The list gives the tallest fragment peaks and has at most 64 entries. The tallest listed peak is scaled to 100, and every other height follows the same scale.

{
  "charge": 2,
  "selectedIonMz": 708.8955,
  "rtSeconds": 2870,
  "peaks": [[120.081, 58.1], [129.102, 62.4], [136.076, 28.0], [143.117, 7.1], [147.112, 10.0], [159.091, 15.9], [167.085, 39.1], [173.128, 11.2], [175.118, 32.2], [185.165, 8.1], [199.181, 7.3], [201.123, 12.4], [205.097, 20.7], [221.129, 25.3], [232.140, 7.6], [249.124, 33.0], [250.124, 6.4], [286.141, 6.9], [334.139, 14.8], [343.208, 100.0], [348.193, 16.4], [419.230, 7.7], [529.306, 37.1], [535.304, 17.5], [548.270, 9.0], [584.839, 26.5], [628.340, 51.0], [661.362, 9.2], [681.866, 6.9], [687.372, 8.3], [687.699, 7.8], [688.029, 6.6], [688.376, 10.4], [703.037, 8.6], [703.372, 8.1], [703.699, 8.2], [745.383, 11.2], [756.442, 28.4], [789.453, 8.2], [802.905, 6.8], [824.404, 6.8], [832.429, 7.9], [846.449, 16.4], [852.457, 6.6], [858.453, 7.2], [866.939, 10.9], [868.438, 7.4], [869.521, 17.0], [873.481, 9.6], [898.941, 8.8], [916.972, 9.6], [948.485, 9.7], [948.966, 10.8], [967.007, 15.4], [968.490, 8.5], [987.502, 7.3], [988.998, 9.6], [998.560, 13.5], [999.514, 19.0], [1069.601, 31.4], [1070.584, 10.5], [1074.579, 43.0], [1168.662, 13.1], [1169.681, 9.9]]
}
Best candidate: TFVAELKGLDPAR
Match confidence: high, 99%
Other candidates: none in contention
Molecular formula: C64H105N17O19; Theoretical neutral mass: 1415.7773 Da; Precursor mass error: -0.6 ppm; Matched intensity: 49%; Backbone bonds with an ion: 8 of 12; Protein: Malate dehydrogenase, mitochondrial (MDH2, P40926); Taxon: Homo sapiens; Specificity: one end was not made by the enzyme; Residues whose order the peaks leave open: T1-F2, G8-D10, P11-A12
Marked peaks: 120.081 is immonium F, 175.118 is y(1), 221.129 is a(2), 249.124 is b(2), 286.141 is GLD internal, 343.208 is y(3), 348.193 is b(3), 419.230 is b(4), 535.304 is y(10)^2, 548.270 is b(5), 584.839 is y(11)^2, 628.340 is y(6), 661.362 is b(6), 756.442 is y(7), 789.453 is b(7), 869.521 is y(8), 998.560 is y(9), 1069.601 is y(10), 1074.579 is b(10), 1168.662 is y(11)

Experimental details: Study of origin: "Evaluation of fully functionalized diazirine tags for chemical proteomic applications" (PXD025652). Taxon: Homo sapiens. The sample was digested using trypsin. Instrument: Orbitrap Fusion Lumos, HCD.